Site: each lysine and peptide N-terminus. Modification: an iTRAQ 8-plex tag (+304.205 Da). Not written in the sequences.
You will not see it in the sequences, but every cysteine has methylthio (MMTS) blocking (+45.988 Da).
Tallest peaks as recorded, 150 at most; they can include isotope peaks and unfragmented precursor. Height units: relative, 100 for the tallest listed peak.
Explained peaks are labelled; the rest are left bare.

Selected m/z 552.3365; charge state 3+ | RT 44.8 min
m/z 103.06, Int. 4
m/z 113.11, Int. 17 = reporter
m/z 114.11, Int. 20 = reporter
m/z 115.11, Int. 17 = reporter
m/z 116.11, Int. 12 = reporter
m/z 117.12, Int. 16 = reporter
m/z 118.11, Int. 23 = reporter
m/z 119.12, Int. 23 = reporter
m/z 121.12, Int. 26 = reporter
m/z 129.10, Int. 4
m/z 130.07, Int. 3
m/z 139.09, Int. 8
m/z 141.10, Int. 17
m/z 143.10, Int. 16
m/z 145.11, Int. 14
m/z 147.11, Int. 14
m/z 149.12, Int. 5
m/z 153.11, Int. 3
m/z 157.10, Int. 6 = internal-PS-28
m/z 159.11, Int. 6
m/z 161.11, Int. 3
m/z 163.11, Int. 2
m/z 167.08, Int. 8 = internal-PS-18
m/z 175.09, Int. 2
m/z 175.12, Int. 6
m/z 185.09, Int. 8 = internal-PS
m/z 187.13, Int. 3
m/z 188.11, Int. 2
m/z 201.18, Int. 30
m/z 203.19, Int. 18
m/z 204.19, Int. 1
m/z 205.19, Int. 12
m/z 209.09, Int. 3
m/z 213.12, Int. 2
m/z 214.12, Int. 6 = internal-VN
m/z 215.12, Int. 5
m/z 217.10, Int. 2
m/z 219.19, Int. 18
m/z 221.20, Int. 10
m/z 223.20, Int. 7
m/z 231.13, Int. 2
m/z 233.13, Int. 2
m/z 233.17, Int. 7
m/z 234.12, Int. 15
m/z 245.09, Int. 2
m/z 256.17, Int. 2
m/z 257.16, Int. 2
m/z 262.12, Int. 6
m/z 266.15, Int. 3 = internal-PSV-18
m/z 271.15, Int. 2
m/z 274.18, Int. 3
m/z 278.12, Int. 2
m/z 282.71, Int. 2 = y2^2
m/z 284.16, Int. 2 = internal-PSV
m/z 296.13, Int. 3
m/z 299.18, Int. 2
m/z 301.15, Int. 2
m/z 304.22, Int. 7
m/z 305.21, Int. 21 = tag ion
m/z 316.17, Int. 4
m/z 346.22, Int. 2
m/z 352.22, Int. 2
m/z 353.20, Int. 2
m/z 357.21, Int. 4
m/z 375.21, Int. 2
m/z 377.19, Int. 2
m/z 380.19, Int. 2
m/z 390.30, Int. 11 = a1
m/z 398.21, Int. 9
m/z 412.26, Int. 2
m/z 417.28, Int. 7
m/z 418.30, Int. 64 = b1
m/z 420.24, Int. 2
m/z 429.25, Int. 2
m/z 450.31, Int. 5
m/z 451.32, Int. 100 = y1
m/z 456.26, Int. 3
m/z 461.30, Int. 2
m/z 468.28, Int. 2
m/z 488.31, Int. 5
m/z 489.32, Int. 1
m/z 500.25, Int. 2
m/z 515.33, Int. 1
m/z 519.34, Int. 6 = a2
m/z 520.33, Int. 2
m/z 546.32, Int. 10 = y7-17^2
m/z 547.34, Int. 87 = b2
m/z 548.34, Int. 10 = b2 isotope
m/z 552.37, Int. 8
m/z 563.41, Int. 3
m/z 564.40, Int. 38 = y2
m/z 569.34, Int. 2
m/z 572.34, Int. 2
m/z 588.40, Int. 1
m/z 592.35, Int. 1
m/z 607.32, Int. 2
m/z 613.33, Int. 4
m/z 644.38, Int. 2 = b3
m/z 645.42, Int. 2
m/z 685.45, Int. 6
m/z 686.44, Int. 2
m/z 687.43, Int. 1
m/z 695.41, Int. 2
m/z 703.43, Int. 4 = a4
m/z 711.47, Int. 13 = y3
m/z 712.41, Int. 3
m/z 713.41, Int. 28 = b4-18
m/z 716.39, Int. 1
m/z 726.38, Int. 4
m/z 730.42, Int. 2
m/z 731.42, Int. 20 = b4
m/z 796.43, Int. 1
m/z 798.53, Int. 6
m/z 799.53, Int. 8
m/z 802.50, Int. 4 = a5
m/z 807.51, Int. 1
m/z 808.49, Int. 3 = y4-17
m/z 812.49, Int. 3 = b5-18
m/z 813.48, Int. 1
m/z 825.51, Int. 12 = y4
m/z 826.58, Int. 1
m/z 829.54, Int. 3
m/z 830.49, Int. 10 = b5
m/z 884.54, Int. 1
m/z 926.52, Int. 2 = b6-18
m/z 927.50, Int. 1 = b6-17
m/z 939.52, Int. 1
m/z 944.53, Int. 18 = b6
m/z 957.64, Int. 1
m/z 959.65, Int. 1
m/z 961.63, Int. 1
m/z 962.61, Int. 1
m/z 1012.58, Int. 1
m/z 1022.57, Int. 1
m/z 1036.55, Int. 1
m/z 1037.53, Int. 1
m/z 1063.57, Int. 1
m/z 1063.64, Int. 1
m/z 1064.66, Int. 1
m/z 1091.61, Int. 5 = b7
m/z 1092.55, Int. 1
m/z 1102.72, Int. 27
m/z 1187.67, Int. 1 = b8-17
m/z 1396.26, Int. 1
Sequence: IEPSVNFLK
Match probability: 99%
Not ruled out: none found
Calculated mass: 1653.9915 Da
Precursor error: -2.3 ppm
Intensity explained: 59%
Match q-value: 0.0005
Source protein: Vesicular integral-membrane protein VIP36 (LMAN2, Q12907)
Residues: 292-300
Protein's organism: Homo sapiens
Precursor neutral mass: 1653.988 Da
Order not fixed by the main ion series: none

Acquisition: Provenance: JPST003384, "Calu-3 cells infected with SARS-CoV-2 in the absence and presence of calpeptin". The biological source of the sample is Homo sapiens. Sample details: strain: Calu-3; material: cells. Protease used: trypsin. Instrument: TripleTOF 5600.